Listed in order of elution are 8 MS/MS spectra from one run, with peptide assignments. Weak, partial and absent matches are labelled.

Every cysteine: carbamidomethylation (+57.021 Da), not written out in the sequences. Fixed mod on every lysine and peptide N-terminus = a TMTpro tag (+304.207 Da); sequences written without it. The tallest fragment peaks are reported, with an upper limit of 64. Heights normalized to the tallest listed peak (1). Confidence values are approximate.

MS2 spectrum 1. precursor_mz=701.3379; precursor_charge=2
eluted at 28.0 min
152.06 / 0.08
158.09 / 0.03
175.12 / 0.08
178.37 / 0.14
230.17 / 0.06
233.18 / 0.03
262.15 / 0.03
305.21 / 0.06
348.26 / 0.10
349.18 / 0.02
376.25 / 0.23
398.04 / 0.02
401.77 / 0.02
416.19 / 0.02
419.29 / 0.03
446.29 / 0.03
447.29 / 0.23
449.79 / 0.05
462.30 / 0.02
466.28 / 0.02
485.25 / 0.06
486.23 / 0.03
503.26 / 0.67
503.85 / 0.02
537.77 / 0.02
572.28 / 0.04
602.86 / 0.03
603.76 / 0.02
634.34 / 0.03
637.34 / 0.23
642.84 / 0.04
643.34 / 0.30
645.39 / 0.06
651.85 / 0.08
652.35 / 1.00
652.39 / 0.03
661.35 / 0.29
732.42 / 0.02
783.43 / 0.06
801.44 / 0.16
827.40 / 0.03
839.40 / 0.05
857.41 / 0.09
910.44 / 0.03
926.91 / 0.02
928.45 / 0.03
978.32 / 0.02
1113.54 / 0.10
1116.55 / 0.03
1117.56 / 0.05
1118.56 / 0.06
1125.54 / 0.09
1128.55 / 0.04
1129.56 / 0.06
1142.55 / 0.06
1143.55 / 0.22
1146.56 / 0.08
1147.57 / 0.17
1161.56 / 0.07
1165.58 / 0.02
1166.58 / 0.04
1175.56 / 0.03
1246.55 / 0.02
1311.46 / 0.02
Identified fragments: y1-NH3 at 158.09, y1 at 175.12, y2 at 262.15, tag ion at 305.21, a1 at 348.26, y3 at 349.18, b1 at 376.25, a2 at 419.29, b2 at 447.29, y5-H2O at 485.25, y5-NH3 at 486.23, y5 at 503.26, y6-H3PO4 at 572.28, b4 at 645.39, parent-H3PO4^2+ at 652.35, b5 at 732.42, b6-H3PO4 at 801.44, y9-H3PO4 at 857.41, y10-H3PO4 at 928.45
Matches: {"AAPTSS[Phospho]PGSSR": 0.99}
Elemental formula: C48[13C]7H94N15[15N]2O23P; Precursor error: -0.7 ppm; Explained intensity: 50%; Residues the ladder does not order: P3-T4, P7-G8

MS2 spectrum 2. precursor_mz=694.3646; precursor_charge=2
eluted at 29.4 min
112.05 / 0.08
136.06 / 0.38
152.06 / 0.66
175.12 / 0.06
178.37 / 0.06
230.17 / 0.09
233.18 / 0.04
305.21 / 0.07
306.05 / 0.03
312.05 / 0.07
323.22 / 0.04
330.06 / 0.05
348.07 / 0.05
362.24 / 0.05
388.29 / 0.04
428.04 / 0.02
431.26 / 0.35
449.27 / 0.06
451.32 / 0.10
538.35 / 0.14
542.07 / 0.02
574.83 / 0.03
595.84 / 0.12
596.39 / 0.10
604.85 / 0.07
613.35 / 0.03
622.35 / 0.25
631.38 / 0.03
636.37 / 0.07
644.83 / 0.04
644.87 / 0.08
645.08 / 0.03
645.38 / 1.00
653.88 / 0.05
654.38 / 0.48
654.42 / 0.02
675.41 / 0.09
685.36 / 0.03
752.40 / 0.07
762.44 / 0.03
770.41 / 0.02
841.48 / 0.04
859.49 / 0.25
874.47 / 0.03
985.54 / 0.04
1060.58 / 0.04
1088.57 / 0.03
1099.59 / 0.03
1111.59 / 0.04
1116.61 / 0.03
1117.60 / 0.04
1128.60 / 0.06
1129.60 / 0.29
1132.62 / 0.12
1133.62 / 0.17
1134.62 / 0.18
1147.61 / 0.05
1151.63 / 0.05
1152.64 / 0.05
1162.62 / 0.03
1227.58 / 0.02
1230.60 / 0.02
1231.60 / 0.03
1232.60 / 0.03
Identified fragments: tag ion at 305.21, b1 at 362.24, b2-H3PO4 at 431.26, y1 at 451.32, y2 at 538.35, parent-H3PO4^2+ at 645.38, y3 at 675.41, parent-H2O^2+ at 685.36, b5-H3PO4 at 752.40, y4 at 762.44, y5-H2O at 841.48, y5 at 859.49
Matches: {"GS[Phospho]PSHSK": 0.99}
Elemental formula: C44[13C]14H97N12[15N]4O20P; Precursor error: -0.5 ppm; Explained intensity: 33%; Residues the ladder does not order: none

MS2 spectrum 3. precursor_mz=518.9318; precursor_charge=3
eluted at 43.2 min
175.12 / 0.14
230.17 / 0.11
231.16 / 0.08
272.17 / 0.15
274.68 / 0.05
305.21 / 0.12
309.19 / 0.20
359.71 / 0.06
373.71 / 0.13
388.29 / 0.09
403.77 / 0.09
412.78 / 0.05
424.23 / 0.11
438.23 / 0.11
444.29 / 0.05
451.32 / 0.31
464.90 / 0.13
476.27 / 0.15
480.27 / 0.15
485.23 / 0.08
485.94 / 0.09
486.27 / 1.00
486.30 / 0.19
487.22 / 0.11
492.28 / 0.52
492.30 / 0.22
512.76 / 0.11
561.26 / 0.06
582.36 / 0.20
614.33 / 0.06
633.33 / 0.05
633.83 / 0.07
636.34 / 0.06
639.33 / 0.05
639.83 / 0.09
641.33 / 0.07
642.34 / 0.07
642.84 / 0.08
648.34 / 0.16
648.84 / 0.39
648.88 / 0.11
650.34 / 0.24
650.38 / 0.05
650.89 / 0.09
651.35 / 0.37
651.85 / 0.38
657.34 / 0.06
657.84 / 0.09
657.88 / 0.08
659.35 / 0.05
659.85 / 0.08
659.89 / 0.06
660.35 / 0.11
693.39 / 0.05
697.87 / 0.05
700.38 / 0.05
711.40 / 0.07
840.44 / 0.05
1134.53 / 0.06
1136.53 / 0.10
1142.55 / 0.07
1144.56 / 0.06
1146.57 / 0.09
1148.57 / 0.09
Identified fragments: b1^2+ at 231.16, b2^2+ at 274.68, tag ion at 305.21, b3-H3PO4^2+ at 309.19, b4-H3PO4^2+ at 373.71, b5-H3PO4^2+ at 438.23, y1 at 451.32, parent-H3PO4^3+ at 486.27, b5^2+ at 487.22, y2 at 582.36, y3-H2O at 693.39, y3 at 711.40, y4 at 840.44
Matches: {"RSS[Phospho]EEMK": 0.90, "RS[Phospho]SEEMK": 0.05}
Elemental formula: C49[13C]14H110N13[15N]4O23PS; Precursor error: -2.2 ppm; Explained intensity: 29%; Residues the ladder does not order: none

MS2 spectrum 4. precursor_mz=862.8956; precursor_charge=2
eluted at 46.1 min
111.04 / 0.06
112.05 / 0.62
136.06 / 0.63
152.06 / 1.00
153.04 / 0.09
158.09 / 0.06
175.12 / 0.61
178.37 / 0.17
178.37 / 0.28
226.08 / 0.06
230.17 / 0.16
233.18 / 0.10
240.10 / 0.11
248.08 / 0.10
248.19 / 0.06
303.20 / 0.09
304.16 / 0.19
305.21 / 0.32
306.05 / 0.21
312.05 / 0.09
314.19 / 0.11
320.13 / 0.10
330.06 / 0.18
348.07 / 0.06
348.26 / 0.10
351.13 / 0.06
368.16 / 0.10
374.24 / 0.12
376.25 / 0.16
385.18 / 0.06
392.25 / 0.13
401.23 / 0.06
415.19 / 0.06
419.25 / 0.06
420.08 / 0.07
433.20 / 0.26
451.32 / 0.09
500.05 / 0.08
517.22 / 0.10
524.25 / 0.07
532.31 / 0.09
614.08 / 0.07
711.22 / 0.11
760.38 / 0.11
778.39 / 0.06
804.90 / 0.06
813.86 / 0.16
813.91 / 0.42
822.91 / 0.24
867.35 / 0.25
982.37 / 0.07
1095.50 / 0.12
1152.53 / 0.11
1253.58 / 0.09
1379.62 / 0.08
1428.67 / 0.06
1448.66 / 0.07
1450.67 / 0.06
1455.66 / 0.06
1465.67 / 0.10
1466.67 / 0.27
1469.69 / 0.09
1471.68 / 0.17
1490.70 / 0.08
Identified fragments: y1-NH3 at 158.09, y1 at 175.12, tag ion at 305.21, y4 at 524.25, b3-H3PO4 at 532.31, parent-H3PO4^2+ at 813.91, y11 at 1095.50, y12 at 1152.53, y13 at 1253.58
Matches: {"S[Phospho]TGPGTGTGTAYDR": 0.70, "ST[Phospho]GPGTGTGTAYDR": 0.20}

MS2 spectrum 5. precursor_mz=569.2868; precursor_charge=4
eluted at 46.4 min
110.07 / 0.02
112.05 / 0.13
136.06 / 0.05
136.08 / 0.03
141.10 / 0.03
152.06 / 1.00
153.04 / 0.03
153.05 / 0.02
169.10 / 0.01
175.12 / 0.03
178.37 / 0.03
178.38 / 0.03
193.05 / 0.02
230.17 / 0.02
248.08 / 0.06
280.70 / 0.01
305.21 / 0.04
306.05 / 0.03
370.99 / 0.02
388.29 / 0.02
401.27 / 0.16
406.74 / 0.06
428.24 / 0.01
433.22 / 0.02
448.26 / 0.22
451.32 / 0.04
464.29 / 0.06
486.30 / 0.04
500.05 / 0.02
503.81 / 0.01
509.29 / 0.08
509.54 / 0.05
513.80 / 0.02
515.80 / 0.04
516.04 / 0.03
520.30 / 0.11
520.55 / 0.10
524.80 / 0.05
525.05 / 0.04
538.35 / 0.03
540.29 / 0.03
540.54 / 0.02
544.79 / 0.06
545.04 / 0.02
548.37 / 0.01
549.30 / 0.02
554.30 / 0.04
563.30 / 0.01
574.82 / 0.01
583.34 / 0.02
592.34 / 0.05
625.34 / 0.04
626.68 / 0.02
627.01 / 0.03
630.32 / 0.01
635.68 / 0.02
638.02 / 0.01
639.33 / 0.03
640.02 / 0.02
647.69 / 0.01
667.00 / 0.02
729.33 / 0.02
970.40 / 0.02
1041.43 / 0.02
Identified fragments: immonium H at 110.07, b2^2+ at 280.70, tag ion at 305.21, y4^2+ at 401.27, b4^2+ at 406.74, b5-H3PO4^2+ at 448.26, y1 at 451.32, y6-H3PO4^2+ at 486.30, parent-H3PO4^4+ at 544.79, parent-H3PO4^4+ 13C at 545.04, b7-H3PO4^2+ at 554.30, y8-H3PO4^2+ at 592.34
Matches: {"VRHDT[Phospho]PDTS[Phospho]PPRK": 0.85, "VRHDT[Phospho]PDT[Phospho]SPPRK": 0.15}
Elemental formula: C79[13C]14H156N24[15N]4O33P2; Precursor error: -1.5 ppm; Explained intensity: 22%; Residues the ladder does not order: V1-R2, H3-D4, T5-S9, P10-R12

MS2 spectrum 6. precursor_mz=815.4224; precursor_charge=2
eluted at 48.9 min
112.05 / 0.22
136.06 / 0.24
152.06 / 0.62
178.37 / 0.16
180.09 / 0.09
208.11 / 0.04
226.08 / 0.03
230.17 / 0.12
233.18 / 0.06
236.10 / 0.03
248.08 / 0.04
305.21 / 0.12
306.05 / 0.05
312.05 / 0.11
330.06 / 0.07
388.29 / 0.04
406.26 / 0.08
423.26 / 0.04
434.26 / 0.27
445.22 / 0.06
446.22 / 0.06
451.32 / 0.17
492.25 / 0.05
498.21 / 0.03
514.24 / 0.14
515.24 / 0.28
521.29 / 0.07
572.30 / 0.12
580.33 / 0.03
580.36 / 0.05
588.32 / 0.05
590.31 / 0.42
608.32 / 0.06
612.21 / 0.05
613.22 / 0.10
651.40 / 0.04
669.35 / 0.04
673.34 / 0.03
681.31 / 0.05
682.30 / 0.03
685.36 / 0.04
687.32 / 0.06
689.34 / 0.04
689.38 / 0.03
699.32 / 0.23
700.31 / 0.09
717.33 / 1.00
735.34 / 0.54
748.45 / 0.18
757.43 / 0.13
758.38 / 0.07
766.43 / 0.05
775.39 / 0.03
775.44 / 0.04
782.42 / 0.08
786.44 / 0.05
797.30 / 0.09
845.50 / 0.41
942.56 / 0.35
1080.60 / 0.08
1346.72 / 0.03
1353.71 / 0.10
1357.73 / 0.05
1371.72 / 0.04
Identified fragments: tag ion at 305.21, a1 at 406.26, y5^2+ at 423.26, b1 at 434.26, y1 at 451.32, int. PPPAE at 492.25, b2 at 521.29, y2 at 580.36, b3-H3PO4 at 590.31, y3 at 651.40, y4 at 748.45, parent-H3PO4^2+ at 766.43, y5 at 845.50, y6 at 942.56
Matches: {"ESS[Phospho]PPPAEK": 0.99}
Elemental formula: C56[13C]14H115N12[15N]4O25P; Precursor error: -0.3 ppm; Explained intensity: 28%; Residues the ladder does not order: none

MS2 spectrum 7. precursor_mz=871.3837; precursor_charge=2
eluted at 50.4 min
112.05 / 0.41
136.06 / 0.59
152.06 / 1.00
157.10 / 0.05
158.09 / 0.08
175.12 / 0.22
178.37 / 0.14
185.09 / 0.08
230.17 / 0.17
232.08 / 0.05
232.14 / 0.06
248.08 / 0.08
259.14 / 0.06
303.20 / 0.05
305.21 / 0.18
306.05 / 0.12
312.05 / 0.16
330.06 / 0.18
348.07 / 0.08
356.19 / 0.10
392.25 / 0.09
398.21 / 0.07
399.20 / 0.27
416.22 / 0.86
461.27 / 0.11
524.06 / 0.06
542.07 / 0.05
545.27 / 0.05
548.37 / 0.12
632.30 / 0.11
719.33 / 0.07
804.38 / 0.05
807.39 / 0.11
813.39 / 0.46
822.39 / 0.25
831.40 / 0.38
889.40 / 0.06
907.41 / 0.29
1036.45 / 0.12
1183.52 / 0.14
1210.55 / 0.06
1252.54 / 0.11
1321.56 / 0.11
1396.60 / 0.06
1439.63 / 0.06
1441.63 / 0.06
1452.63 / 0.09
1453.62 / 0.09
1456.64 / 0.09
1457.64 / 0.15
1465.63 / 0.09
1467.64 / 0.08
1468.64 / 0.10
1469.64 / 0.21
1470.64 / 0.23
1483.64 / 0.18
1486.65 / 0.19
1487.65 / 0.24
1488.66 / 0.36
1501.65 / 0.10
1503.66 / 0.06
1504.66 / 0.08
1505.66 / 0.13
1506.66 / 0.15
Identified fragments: y1-NH3 at 158.09, y1 at 175.12, y2 at 232.14, tag ion at 305.21, b1 at 392.25, y4-H2O at 398.21, y4-NH3 at 399.20, y4 at 416.22, b2-H3PO4 at 461.27, y5 at 545.27, y6 at 632.30, y7 at 719.33, parent-H3PO4^2+ at 822.39, y9-H2O at 889.40, y9 at 907.41, y10 at 1036.45, y11 at 1183.52, y12-H3PO4 at 1252.54
Matches: {"SS[Phospho]FESTSSEPSGR": 0.99}
Elemental formula: C62[13C]7H110N17[15N]2O31P; Precursor error: +0.0 ppm; Explained intensity: 29%; Residues the ladder does not order: S5-T6, P10-S11

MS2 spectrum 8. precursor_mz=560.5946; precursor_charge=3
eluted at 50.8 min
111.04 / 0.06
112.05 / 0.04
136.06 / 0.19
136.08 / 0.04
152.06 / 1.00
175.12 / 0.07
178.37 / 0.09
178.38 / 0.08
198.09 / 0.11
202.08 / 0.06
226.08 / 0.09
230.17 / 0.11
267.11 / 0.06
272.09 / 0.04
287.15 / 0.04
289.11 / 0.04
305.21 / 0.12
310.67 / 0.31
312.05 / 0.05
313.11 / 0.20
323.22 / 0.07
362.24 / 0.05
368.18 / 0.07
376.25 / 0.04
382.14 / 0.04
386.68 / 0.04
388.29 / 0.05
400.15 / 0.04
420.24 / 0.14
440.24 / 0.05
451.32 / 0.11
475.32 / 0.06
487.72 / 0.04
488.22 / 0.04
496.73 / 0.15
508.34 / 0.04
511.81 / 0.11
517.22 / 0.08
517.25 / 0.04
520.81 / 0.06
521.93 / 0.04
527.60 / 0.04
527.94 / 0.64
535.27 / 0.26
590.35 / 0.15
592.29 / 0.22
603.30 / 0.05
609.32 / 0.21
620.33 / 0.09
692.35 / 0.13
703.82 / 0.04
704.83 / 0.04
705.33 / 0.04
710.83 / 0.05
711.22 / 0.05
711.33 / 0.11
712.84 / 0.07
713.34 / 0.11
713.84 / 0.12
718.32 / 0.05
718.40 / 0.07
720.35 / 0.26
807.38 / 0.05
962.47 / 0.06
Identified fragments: immonium Y at 136.08, y1 at 175.12, tag ion at 305.21, y5-H3PO4^2+ at 310.67, b1 at 362.24, y6-H3PO4^2+ at 368.18, b2 at 475.32, y8-H3PO4^2+ at 496.73, parent-H3PO4^3+ at 527.94, b3 at 590.35, y5-H3PO4 at 620.33, b4 at 718.40, b6 at 962.47
Matches: {"GLDQEDYGRS[Phospho]R": 0.99}
Elemental formula: C60[13C]7H108N19[15N]2O27P; Precursor error: -1.0 ppm; Explained intensity: 27%; Residues the ladder does not order: E5-D6, Y7-S10

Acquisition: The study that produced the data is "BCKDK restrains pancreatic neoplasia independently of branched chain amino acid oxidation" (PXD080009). The specimen is from Mus musculus. Experimental condition: material: pancreas tissue; extract: phosphopeptide enrichment (Fe-NTA). The protease here was trypsin. MS2 spectra: HCD, acquired on Orbitrap Fusion Lumos.